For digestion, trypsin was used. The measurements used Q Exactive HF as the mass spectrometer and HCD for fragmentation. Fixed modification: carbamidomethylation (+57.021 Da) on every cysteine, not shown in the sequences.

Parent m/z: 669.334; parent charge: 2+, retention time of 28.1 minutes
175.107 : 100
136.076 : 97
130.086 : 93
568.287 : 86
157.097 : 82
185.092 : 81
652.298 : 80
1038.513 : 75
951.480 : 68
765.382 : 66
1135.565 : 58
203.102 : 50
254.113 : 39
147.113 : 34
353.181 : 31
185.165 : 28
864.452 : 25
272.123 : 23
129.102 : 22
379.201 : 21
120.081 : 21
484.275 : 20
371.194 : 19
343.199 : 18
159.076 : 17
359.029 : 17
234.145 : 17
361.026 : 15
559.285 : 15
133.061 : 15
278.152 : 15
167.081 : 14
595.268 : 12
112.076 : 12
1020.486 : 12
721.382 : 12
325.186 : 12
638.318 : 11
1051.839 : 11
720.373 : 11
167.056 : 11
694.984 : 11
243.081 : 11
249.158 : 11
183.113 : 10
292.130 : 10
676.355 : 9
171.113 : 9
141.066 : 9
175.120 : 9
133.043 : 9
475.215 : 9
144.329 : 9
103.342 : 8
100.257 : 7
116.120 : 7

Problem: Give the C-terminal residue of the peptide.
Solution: K, that is, lysine.

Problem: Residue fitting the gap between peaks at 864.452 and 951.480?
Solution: The residue mass of serine (S) is 87.032, which matches the gap of 87.028.

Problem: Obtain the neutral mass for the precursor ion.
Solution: First m/z − 1.00728, then × 2: 1336.653 Da.

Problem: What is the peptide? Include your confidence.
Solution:
* TTPSSVLGTDTMK (prob. 99%)

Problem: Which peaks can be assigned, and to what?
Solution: 147.113 is y1+ | 278.152 is y2+ | 379.201 is y3+ | 652.298 is y6+ | 765.382 is y7+ | 864.452 is y8+ | 951.480 is y9+ | 1038.513 is y10+ | 1135.565 is y11+ | 568.287 is y11++ | 203.102 is b2+ | 129.102 is y1-H2O+ | 130.086 is y1-NH3+ | 559.285 is y11-H2O++ | 185.092 is b2-H2O+ | 175.107 is a2+ | 141.066 is GT-H2O internal | 159.076 is GT internal | 171.113 is LG internal | 254.113 is PSS-H2O internal | 272.123 is PSS internal | 371.194 is PSSV internal | 484.275 is PSSVL internal

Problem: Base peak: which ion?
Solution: That's a2+ at m/z 175.107, in other words the first 2 residues (TT), charge 1+, minus CO.

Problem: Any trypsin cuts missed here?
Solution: Zero missed sites.

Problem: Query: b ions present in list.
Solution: b2.